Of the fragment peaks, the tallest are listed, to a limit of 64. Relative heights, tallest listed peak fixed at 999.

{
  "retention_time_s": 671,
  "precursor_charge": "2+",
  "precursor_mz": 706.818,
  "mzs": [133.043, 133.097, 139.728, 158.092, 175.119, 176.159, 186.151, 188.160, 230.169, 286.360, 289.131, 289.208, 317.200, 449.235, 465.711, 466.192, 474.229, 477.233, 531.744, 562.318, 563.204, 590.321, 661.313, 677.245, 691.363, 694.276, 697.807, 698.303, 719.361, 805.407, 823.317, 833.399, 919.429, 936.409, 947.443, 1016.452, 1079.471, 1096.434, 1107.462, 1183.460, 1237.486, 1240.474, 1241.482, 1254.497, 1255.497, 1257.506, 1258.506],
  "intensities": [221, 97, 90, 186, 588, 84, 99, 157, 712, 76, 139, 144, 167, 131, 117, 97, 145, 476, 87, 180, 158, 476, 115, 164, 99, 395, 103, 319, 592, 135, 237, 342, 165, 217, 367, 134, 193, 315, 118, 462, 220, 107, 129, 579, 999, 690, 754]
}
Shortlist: {"[TMT6plex]-SC[Carbamidomethyl]LENNC[Carbamidomethyl]MR": "99%"}
PTMs: a TMT 6/10/11-plex tag on the N-terminus, carbamidomethylation on C2 and carbamidomethylation on C7
Elemental formula: C51[13C]4H94N17[15N]O19S3
Calculated mass: 1411.6209 Da
Backbone bonds with an ion: 8 of 8
Protein: Clusterin-like protein 1 (CLUL1, Q15846)
Order not shown by the fragments: none
Annotation:
230.169  tag ion
719.361  b4
175.119  y1
477.233  b2
590.321  b3
694.276  y5
947.443  b6
833.399  b5
698.303  precursor-NH3++
1096.434  y8
823.317  y6
133.043  Imm-C(cam)
936.409  y7
158.092  y1-NH3
562.318  a3
317.200  b1
677.245  y5-NH3
563.204  y4-NH3
289.208  a1
289.131  y2-NH3
805.407  a5
449.235  a2
1107.462  b7
697.807  precursor-H2O++
691.363  a4
466.192  y3

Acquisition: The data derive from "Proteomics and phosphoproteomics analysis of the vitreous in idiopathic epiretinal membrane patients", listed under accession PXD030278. Material from Homo sapiens was analysed. The peptides come from proteins digested with trypsin. Spectra were recorded on Orbitrap Exploris 480 using HCD fragmentation.